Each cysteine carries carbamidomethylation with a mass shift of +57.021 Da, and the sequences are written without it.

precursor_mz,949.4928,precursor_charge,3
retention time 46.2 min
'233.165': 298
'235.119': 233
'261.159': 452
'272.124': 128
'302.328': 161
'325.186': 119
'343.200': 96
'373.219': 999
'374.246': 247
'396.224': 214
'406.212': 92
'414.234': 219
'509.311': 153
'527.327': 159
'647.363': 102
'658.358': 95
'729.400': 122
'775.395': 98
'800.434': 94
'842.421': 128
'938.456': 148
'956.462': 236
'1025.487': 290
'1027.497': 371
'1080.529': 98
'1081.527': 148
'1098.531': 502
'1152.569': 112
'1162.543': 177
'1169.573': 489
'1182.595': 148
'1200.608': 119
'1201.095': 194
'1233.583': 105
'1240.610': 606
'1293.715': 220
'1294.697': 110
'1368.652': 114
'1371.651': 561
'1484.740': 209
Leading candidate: FVISPHAGLVYSGLTAAHSYSSIDPTR, very likely, 90%
Modifications: none
Formula: C129H196N34O39
Theoretical neutral mass: 2845.4399 Da
Precursor error: +5.9 ppm
Explained intensity: 21%
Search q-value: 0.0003
Order taken from the database: F1-S4, P5-A16, S21-D24, P25-R27
Fragment assignments:
'233.165': 298 n/a
'235.119': 233 n/a
'261.159': 452 n/a
'272.124': 128 n/a
'302.328': 161 n/a
'325.186': 119 n/a
'343.200': 96 n/a
'373.219': 999 y(3)
'374.246': 247 n/a
'396.224': 214 n/a
'406.212': 92 n/a
'414.234': 219 n/a
'509.311': 153 n/a
'527.327': 159 n/a
'647.363': 102 n/a
'658.358': 95 n/a
'729.400': 122 n/a
'775.395': 98 y(7)
'800.434': 94 n/a
'842.421': 128 n/a
'938.456': 148 y(8)
'956.462': 236 n/a
'1025.487': 290 y(9)
'1027.497': 371 n/a
'1080.529': 98 n/a
'1081.527': 148 n/a
'1098.531': 502 n/a
'1152.569': 112 n/a
'1162.543': 177 y(10)
'1169.573': 489 n/a
'1182.595': 148 n/a
'1200.608': 119 y(23)++
'1201.095': 194 n/a
'1233.583': 105 y(11)
'1240.610': 606 n/a
'1293.715': 220 n/a
'1294.697': 110 n/a
'1368.652': 114 n/a
'1371.651': 561 n/a
'1484.740': 209 n/a

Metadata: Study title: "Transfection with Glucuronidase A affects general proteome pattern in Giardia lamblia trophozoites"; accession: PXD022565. organism=Giardia duodenalis assemblage B. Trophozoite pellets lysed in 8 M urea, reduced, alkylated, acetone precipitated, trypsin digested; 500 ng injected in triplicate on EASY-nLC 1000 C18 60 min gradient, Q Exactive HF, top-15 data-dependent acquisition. Experimental condition: strain: WBC6; material: trophozoites; genotype: wild type (untransfected); medium: modified TYI-S-33. Cleaved with trypsin. These are HCD spectra acquired on Q Exactive HF.